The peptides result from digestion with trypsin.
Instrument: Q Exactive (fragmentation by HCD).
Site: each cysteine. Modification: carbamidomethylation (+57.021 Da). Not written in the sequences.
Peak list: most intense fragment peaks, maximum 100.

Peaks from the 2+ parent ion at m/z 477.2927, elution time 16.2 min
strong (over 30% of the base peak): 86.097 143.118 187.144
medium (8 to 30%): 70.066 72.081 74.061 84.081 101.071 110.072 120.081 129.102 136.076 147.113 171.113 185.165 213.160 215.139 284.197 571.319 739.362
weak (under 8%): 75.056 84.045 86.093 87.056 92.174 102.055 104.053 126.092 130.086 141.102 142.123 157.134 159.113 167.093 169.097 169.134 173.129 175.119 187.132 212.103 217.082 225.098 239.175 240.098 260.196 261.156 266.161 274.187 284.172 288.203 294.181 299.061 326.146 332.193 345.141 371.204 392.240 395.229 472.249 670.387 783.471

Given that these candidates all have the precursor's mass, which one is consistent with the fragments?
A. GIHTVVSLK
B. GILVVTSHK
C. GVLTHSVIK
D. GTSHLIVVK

GILVVTSHK, candidate B.

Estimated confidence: 99%
Annotated peaks: 147.113 is y1, 284.172 is y2, 371.204 is y3, 472.249 is y4, 571.319 is y5, 670.387 is y6, 783.471 is y7, 392.240 is y7++, 171.113 is b2, 284.197 is b3, 129.102 is y1-H2O, 130.086 is y1-NH3, 266.161 is y2-H2O, 143.118 is a2, 185.165 is LV-CO internal, 213.160 is LV internal, 225.098 is SH internal, 326.146 is TSH internal, 72.081 is immonium V, 74.061 is immonium T, 84.081 is immonium K-NH3, 86.097 is immonium L/I, 110.072 is immonium H